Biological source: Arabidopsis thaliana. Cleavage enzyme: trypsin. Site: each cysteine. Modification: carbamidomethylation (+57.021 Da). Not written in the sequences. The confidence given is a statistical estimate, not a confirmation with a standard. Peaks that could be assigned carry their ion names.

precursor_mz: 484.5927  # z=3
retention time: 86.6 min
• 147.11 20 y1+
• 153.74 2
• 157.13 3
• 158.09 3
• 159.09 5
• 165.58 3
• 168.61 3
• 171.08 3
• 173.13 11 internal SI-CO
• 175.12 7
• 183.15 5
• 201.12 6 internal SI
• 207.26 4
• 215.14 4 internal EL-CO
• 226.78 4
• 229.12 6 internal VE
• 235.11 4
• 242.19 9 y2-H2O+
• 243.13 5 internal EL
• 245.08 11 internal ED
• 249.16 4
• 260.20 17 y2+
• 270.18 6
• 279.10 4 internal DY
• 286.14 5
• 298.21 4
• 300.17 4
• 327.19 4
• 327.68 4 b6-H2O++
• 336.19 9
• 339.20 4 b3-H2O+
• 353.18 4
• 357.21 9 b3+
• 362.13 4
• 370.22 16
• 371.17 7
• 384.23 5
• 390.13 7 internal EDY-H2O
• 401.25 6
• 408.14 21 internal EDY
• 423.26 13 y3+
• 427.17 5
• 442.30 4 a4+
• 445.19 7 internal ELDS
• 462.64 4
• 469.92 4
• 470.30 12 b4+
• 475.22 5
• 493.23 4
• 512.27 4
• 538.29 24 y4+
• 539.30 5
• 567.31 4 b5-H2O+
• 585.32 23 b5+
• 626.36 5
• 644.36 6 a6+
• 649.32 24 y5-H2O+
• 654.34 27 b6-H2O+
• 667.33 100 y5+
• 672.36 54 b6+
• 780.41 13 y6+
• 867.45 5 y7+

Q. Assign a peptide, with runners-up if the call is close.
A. KVELDSIEDYIK
Reliability: 99%

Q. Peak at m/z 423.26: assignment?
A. The annotation at m/z 423.26 is y3+, which stands for the last 3 residues (YIK), charge 1+.